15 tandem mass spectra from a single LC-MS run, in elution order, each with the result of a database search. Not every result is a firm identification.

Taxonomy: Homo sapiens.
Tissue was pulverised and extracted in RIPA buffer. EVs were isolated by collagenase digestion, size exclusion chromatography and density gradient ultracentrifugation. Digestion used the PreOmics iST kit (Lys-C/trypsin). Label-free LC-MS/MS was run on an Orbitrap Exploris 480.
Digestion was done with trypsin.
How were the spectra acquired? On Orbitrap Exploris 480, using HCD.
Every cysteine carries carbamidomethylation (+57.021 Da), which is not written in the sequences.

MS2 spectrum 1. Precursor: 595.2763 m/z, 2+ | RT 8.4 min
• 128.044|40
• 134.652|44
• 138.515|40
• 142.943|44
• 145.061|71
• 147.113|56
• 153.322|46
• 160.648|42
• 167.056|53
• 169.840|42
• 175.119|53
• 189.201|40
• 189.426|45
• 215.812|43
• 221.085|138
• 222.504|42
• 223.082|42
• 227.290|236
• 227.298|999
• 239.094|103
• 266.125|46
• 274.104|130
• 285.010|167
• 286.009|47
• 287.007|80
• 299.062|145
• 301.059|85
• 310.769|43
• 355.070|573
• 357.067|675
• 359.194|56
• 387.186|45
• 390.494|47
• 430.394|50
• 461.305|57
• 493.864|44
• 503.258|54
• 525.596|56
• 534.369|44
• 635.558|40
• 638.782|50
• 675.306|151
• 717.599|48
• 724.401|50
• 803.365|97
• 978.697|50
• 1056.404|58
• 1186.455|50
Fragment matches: 175.119 (y1+ +R); 503.258 (y4+ +EAQ); 675.306 (y6+ +GD); 803.365 (y7+ +Q); 145.061 (b2+ +SG); 274.104 (b3+ +E); 387.186 (b4+ +L); 359.194 (a4+)
Hits:
#1 SGELQGDEAQR, probability 0.90

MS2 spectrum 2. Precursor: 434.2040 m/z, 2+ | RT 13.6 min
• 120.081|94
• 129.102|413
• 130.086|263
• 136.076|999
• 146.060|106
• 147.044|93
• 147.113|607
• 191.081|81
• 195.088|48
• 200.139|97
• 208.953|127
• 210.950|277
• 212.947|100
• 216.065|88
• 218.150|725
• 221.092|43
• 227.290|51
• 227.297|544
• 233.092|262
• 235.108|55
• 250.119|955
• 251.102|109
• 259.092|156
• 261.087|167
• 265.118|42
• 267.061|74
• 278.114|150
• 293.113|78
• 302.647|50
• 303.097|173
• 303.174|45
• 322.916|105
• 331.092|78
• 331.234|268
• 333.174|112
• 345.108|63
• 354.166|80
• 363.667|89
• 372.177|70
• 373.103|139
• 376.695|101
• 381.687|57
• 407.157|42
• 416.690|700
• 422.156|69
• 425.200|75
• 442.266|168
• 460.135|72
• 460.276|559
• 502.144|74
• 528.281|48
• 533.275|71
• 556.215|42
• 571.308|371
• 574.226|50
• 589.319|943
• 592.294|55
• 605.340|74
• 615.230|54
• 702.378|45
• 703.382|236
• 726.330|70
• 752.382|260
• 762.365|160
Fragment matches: 147.113 (y1+ +K); 528.281 (y4+ +SFF); 333.174 (y5++ +H); 574.226 (b5+); 129.102 (y1-H2O+); 130.086 (y1-NH3+); 762.365 (y6-H2O+); 381.687 (y6-H2O++); 556.215 (b5-H2O+); 425.200 (prec-H2O++); 120.081 (F immonium)
Hits:
#1 SDHSFFK, probability 0.90
Looks chimeric with: NYEEIAK [z=2] - 218.150 (y2+); 278.114 (b2+); 331.234 (y3+); 407.157 (b3+); 460.276 (y4+); 589.319 (y5+); 752.382 (y6+)

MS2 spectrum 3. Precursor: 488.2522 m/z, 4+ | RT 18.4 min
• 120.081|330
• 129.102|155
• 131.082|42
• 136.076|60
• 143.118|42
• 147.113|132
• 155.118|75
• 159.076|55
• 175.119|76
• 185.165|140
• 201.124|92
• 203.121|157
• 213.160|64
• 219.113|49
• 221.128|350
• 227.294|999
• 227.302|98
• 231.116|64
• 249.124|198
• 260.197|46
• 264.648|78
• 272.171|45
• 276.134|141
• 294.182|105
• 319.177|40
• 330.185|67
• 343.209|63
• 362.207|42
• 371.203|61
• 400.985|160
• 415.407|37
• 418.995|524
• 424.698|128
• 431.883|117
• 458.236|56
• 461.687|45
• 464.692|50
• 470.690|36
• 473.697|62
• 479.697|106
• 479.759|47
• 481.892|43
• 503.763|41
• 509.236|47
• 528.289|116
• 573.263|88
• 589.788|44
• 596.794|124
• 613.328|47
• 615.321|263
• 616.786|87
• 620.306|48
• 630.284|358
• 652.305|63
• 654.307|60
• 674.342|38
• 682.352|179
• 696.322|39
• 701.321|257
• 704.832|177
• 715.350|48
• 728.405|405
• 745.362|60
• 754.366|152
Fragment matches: 147.113 (y1+ +K); 260.197 (y2+ +L); 503.763 (y8++); 596.794 (y10++ +GE); 654.307 (y11++ +D); 704.832 (y12++ +T); 754.366 (y13++ +V); 231.116 (b2+ +VM); 330.185 (b3+ +V); 129.102 (y1-H2O+); 696.322 (y12-NH3++); 745.362 (y13-H2O++); 203.121 (a2+)
Hits:
#1 VMVIVTDGESHDNHRLK, probability 0.90

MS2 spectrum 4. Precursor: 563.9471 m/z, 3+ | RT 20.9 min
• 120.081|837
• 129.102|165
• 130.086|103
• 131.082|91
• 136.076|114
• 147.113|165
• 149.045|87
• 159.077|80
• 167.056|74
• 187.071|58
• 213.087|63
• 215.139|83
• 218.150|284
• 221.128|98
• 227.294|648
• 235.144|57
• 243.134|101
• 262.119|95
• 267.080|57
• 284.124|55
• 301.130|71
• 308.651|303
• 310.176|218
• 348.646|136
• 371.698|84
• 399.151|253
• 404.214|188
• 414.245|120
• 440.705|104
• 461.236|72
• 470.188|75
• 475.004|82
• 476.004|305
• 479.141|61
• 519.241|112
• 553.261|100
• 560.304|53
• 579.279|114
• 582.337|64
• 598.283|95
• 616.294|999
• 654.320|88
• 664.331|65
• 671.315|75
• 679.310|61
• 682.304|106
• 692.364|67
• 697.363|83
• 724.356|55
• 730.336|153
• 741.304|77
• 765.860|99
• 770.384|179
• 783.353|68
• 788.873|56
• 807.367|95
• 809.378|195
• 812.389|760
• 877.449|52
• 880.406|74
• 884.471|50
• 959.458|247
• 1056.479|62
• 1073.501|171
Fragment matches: 147.113 (y1+ +K); 404.214 (y3+ +EQ); 679.310 (y5+ +QM[Oxidation]); 807.367 (y6+ +Q); 724.356 (y11++); 788.873 (y12++ +E); 243.134 (b2+ +LE); 671.315 (b5+ +YHQ); 770.384 (b6+ +V); 129.102 (y1-H2O+); 130.086 (y1-NH3+); 215.139 (a2+); 136.076 (Y immonium)
Hits:
#1 LEYHQVIQQM[Oxidation]EQK, probability 0.90

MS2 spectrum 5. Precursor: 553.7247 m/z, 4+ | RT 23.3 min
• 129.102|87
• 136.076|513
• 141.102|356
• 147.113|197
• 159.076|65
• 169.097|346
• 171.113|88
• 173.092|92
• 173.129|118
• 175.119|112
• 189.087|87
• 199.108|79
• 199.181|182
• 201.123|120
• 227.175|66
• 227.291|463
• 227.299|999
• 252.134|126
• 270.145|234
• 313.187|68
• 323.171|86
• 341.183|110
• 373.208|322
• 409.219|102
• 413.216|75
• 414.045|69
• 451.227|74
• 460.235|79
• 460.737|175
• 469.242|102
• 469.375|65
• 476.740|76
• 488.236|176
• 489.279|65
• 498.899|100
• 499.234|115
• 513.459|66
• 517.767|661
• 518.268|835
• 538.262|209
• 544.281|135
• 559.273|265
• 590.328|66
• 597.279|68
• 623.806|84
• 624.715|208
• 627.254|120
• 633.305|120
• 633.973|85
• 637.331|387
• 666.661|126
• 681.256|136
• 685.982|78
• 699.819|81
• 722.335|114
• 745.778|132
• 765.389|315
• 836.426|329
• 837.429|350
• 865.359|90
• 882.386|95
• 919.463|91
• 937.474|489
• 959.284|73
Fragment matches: 147.113 (y1+ +K); 373.208 (y3+ +PE); 488.236 (y4+ +D); 559.273 (y5+ +A); 722.335 (y6+ +Y); 624.715 (b11++); 681.256 (b12++ +L); 745.778 (b13++ +E); 129.102 (y1-H2O+); 136.076 (Y immonium)
Hits:
#1 M[Oxidation]DDDSYSHHSGLEYADPEK, probability 0.90
Looks chimeric with: APTAQVESFR [z=2] - 169.097 (b2+); 175.119 (y1+); 270.145 (b3+); 341.183 (b4+); 409.219 (y3+); 469.242 (b5+); 538.262 (y4+); 637.331 (y5+); 765.389 (y6+); 836.426 (y7+); 937.474 (y8+)

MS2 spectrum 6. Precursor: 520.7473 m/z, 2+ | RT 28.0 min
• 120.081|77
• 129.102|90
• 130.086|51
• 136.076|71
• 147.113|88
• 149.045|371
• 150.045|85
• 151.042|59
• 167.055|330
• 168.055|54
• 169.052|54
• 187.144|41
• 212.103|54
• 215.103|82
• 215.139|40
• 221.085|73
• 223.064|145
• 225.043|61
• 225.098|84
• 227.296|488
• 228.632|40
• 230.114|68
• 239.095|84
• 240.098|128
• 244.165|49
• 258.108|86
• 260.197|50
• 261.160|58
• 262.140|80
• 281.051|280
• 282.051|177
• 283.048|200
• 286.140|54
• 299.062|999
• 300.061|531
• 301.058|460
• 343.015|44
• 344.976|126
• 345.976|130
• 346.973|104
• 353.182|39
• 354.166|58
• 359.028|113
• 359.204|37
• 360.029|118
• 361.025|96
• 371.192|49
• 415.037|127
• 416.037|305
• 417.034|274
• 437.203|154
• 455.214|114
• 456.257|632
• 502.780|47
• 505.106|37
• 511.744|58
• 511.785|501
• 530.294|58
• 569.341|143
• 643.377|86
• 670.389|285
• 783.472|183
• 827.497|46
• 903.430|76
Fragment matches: 147.113 (y1+ +K); 262.140 (y2+ +D); 903.430 (y7+); 225.098 (b2+ +HS); 129.102 (y1-H2O+); 130.086 (y1-NH3+); 511.744 (prec-H2O++); 120.081 (F immonium); 136.076 (Y immonium)
Hits:
#1 HSFYMLDK, probability 0.90
Looks chimeric with: QEITLPPSR [z=2] - 258.108 (b2+); 359.204 (y3+); 371.192 (b3+); 456.257 (y4+); 569.341 (y5+); 670.389 (y6+); 783.472 (y7+)

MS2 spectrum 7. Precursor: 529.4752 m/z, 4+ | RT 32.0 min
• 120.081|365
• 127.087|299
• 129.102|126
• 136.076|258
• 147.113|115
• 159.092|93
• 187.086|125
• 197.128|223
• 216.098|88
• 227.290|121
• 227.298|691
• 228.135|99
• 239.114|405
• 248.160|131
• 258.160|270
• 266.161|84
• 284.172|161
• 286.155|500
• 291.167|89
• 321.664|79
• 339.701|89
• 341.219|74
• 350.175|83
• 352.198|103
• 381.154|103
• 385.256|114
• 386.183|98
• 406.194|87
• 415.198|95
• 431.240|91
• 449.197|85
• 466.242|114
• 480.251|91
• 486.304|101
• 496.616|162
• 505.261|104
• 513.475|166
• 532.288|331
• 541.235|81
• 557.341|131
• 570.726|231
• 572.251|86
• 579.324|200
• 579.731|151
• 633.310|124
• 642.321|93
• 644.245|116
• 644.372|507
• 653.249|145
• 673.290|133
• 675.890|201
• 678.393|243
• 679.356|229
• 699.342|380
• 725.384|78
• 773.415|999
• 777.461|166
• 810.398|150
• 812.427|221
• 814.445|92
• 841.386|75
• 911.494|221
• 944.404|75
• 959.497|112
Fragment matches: 147.113 (y1+ +K); 284.172 (y2+ +H); 431.240 (y3+ +F); 532.288 (y4+ +T); 679.356 (y5+ +F); 810.398 (y6+ +M); 579.731 (b10++); 653.249 (b11++ +M[Oxidation]); 129.102 (y1-H2O+); 266.161 (y2-H2O+); 570.726 (b10-H2O++); 644.245 (b11-H2O++); 513.475 (prec-CH4SO++++); 120.081 (F immonium)
Hits:
#1 PSQMEHAM[Oxidation]ETM[Oxidation]MFTFHK, probability 0.50
#2 PSQM[Oxidation]EHAMETM[Oxidation]MFTFHK, probability 0.45
These differ only in where the modification sits.
Looks chimeric with: VWESATPLR [z=2] - 286.155 (b2+); 385.256 (y3+); 415.198 (b3+); 486.304 (y4+); 557.341 (y5+); 644.372 (y6+); 773.415 (y7+); 959.497 (y8+)

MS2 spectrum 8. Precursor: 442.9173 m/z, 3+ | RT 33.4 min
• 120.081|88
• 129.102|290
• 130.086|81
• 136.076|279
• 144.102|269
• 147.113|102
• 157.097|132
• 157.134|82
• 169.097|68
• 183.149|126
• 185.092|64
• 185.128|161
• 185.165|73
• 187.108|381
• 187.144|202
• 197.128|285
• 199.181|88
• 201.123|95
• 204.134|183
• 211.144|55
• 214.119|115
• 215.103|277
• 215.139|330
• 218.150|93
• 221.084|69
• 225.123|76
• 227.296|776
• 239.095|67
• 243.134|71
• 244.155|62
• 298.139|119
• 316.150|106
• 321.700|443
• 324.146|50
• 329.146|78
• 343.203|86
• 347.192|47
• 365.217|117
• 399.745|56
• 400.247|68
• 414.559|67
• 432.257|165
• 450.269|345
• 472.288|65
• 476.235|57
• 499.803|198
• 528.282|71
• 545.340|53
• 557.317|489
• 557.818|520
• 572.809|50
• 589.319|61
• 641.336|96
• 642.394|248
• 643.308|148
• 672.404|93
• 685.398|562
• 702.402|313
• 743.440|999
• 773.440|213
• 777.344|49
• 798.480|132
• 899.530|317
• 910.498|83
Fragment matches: 147.113 (y1+ +K); 204.134 (y2+ +G); 685.398 (y6+); 343.203 (y6++); 798.480 (y7+ +L); 399.745 (y7++); 899.530 (y8+ +T); 450.269 (y8++); 499.803 (y9++ +V); 557.317 (y10++ +D); 214.119 (b3+ +GGV); 329.146 (b4+ +D); 129.102 (y1-H2O+); 130.086 (y1-NH3+); 187.108 (y2-NH3+); 316.150 (y3-NH3+); 557.818 (y10++ M+1)
Hits:
#1 GGVDVTLPRVEGK, probability 0.99

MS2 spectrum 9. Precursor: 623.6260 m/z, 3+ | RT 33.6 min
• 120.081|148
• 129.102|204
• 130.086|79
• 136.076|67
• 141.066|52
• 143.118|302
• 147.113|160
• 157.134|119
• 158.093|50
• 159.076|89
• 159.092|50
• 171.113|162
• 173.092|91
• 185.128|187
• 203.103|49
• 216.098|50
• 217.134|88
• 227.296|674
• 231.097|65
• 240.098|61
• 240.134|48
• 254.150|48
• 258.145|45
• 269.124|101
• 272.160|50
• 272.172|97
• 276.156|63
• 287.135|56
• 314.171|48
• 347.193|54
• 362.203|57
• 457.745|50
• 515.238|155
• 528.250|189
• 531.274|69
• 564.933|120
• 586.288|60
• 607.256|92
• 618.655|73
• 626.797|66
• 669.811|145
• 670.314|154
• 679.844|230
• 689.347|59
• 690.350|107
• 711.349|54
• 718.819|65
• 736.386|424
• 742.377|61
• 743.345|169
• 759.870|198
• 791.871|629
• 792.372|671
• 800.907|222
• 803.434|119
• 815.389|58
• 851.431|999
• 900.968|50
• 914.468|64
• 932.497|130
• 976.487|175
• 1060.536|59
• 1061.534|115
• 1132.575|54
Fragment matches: 147.113 (y1+ +K); 276.156 (y2+ +E); 586.288 (y4+ +FY); 742.377 (y6+ +GV); 976.487 (y8+ +PH); 669.811 (y11++ +SM[Oxidation]Q); 743.345 (y12++ +F); 791.871 (y13++ +P); 528.250 (y13+++); 159.076 (b2+ +AS); 287.135 (b3+ +Q); 129.102 (y1-H2O+); 130.086 (y1-NH3+); 258.145 (y2-H2O+); 711.349 (y12-CH4SO++); 759.870 (y13-CH4SO++); 141.066 (b2-H2O+); 269.124 (b3-H2O+); 607.256 (PFSM[Oxidation]Q internal); 120.081 (F immonium); 136.076 (Y immonium); 670.314 (y11++ M+1); 792.372 (y13++ M+1)
Hits:
#1 ASQPFSM[Oxidation]QPHGVFYEK, probability 0.99

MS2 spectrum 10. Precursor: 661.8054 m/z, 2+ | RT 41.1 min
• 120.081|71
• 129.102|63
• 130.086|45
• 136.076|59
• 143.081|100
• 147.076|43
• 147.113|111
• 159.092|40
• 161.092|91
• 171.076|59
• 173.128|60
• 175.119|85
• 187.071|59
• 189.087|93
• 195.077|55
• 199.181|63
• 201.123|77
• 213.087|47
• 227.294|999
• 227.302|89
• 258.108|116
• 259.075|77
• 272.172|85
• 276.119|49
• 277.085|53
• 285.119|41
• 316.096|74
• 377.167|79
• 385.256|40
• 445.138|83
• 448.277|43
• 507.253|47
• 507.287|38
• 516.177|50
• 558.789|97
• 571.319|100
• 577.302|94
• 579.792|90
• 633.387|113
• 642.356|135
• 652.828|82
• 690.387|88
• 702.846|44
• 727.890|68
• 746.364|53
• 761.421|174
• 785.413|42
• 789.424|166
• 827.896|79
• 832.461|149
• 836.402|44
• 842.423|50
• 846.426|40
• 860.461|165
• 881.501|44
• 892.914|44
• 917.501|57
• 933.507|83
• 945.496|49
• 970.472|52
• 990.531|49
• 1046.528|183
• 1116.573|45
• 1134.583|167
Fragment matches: 175.119 (y1+ +R); 272.172 (y2+ +P); 385.256 (y3+ +I); 571.319 (y5+ +AD); 642.356 (y6+ +A); 789.424 (y7+ +F); 860.461 (y8+ +A); 1046.528 (y10+ +GE); 277.085 (b2+ +EM[Oxidation]); 213.087 (b2-CH4SO+); 259.075 (b2-H2O+); 316.096 (b3-H2O+); 445.138 (b4-H2O+); 516.177 (b5-H2O+); 258.108 (GEA internal); 120.081 (F immonium)
Hits:
#1 EM[Oxidation]GEAFAADIPR, probability 0.99

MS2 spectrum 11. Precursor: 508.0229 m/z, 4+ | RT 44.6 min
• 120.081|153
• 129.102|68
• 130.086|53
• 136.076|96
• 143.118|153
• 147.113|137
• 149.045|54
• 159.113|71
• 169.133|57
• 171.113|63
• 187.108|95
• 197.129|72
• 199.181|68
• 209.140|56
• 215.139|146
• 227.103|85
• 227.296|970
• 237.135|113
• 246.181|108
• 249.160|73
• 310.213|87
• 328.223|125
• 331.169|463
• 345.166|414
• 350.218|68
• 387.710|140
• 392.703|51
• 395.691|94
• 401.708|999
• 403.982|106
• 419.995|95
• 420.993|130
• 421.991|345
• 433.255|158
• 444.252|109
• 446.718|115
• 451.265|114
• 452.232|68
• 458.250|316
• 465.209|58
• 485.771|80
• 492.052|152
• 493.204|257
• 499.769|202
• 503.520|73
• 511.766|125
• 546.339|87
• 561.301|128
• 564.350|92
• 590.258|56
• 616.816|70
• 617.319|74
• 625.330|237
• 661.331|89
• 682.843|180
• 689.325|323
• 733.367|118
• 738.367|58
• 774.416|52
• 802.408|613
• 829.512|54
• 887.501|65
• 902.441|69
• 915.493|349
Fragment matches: 147.113 (y1+ +K); 246.181 (y2+ +V); 511.766 (y8++); 561.301 (y9++ +V); 625.330 (y10++ +Q); 682.843 (y11++ +D); 733.367 (y12++ +T); 237.135 (b2+ +HV); 350.218 (b3+ +L); 451.265 (b4+ +T); 564.350 (b5+ +L); 129.102 (y1-H2O+); 130.086 (y1-NH3+); 452.232 (y7-H2O++); 616.816 (y10-NH3++); 433.255 (b4-H2O+); 546.339 (b5-H2O+); 209.140 (a2+); 503.520 (prec-H2O++++); 310.213 (LTL-H2O internal); 328.223 (LTL internal); 120.081 (F immonium); 617.319 (y10-NH3++ M+1)
Hits:
#1 HVLTLTDQVTRFNEEVK, probability 0.99

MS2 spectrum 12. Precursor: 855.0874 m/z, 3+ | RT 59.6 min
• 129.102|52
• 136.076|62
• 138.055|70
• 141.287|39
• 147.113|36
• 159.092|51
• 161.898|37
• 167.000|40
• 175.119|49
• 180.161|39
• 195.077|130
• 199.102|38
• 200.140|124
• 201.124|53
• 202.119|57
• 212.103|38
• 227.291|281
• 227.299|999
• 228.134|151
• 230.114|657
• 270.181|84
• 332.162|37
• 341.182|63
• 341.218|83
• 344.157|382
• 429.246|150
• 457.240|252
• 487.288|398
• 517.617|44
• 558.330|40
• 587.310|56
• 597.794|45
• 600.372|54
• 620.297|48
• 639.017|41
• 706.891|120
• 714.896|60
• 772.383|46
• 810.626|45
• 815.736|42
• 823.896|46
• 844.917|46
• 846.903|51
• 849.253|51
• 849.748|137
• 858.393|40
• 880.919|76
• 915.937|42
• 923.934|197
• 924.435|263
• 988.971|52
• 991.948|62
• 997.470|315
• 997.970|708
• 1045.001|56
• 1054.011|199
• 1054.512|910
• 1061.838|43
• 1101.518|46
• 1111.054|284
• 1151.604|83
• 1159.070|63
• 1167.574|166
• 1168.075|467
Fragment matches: 147.113 (y1+ +K); 487.288 (y5+); 600.372 (y6+ +L); 772.383 (y13++); 923.934 (y16++ +STD); 997.470 (y17++ +F); 1054.011 (y18++ +L); 1167.574 (y20++ +NI); 230.114 (b2+ +TQ); 344.157 (b3+ +N); 457.240 (b4+ +I); 129.102 (y1-H2O+); 1045.001 (y18-H2O++); 1159.070 (y20-NH3++); 212.103 (b2-H2O+); 202.119 (a2+); 429.246 (a4+); 341.182 (PSGV internal); 341.218 (NIL internal); 136.076 (Y immonium); 924.435 (y16++ M+1); 997.970 (y17++ M+1)
Hits:
#1 TQNILFSTDYETHEFHLPSGVK, probability 0.90

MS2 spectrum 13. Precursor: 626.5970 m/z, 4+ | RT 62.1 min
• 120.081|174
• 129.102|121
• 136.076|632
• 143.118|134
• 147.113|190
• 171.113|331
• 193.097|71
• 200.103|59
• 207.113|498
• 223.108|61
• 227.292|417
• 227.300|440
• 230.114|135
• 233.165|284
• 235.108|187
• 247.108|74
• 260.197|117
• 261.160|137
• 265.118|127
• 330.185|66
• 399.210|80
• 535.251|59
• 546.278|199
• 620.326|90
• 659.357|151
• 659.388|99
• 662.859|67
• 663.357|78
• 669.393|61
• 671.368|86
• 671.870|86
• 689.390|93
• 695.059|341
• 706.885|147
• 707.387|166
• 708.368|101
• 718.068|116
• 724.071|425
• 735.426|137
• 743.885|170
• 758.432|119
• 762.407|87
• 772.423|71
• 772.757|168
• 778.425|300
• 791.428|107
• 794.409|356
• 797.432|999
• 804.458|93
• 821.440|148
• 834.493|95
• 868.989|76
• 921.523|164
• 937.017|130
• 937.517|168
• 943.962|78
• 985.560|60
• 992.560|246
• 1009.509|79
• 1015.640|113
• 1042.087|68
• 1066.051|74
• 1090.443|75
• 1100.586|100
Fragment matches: 147.113 (y1+ +K); 260.197 (y2+ +L); 1015.640 (y9+); 669.393 (y12++ +QGH); 804.458 (y15++ +AAQ); 937.017 (y17++ +HQ); 1042.087 (y19++ +PL); 695.059 (y19+++); 724.071 (y20+++ +S); 778.425 (y21+++ +Y); 797.432 (y22+++ +G); 171.113 (b2+ +LG); 1009.509 (b19++); 1066.051 (b20++ +L); 129.102 (y1-H2O+); 143.118 (a2+); 136.076 (Y immonium); 937.517 (y17++ M+1)
Hits:
#1 LGYSPLHQAAQQGHTDIVTLLLK, probability 0.99
Looks chimeric with: SFTQAQLDGGLVLFSHR [z=3] - 235.108 (b2+); 399.210 (y3+); 535.251 (b5+); 546.278 (y4+); 758.432 (y6+); 985.560 (y9+); 1100.586 (y10+)

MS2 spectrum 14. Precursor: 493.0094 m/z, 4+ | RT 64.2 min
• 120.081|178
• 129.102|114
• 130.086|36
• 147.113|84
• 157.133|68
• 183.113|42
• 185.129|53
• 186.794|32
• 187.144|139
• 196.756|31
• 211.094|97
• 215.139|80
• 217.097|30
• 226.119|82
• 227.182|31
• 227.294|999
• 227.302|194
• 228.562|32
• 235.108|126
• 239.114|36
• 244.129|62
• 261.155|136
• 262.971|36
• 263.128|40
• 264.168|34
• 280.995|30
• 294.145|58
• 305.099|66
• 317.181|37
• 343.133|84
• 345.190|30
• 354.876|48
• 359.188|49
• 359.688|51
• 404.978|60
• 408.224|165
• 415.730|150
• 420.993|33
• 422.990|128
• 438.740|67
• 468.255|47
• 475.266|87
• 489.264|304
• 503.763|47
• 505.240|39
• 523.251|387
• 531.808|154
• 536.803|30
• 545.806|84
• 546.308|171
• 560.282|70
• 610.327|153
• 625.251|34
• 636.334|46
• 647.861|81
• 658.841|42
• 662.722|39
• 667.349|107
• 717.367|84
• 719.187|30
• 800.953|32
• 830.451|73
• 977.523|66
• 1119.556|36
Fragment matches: 147.113 (y1+ +K); 261.155 (y2+ +N); 408.224 (y3+ +F); 523.251 (y4+ +D); 636.334 (y5+ +I); 215.139 (b2+ +TI); 717.367 (b6+); 359.188 (b6++); 830.451 (b7+ +L); 415.730 (b7++); 977.523 (b8+ +F); 489.264 (b8++); 545.806 (b9++ +I); 610.327 (b10++ +E); 667.349 (b11++ +N); 129.102 (y1-H2O+); 130.086 (y1-NH3+); 244.129 (y2-NH3+); 505.240 (y4-H2O+); 536.803 (b9-H2O++); 658.841 (b11-NH3++); 187.144 (a2+); 120.081 (F immonium)
Hits:
#1 TIHDLHLFIENIDFNK, probability 0.99

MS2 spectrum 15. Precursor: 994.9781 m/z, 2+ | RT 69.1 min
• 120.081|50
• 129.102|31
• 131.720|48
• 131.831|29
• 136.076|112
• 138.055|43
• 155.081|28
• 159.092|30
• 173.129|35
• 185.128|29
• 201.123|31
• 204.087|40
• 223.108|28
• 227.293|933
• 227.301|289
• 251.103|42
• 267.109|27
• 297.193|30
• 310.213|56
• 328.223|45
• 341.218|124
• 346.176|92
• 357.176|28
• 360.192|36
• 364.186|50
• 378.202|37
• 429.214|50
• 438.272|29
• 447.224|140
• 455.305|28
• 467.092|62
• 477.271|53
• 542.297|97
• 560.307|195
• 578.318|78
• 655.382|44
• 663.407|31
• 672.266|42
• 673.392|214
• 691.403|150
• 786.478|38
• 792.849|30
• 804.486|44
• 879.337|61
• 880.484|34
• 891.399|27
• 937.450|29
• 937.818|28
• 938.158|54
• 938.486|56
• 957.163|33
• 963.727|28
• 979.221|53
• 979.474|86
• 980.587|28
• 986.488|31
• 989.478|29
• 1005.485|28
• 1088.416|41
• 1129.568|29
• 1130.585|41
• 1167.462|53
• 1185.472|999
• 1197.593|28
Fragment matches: 672.266 (y5+); 1088.416 (y9+); 1185.472 (y10+ +P); 201.123 (b2+ +IS); 364.186 (b3+ +Y); 477.271 (b4+ +L); 578.318 (b5+ +T); 691.403 (b6+ +L); 804.486 (b7+ +L); 129.102 (y1-H2O+); 1167.462 (y10-H2O+); 346.176 (b3-H2O+); 560.307 (b5-H2O+); 673.392 (b6-H2O+); 786.478 (b7-H2O+); 173.129 (a2+); 663.407 (a6+); 223.108 (SY-CO internal); 251.103 (SY internal); 310.213 (LTL-H2O internal); 328.223 (LTL internal); 360.192 (YLT-H2O internal); 378.202 (YLT internal); 136.076 (Y immonium)
Hits:
#1 ISYLTLLPSAEESYDCK, probability 0.99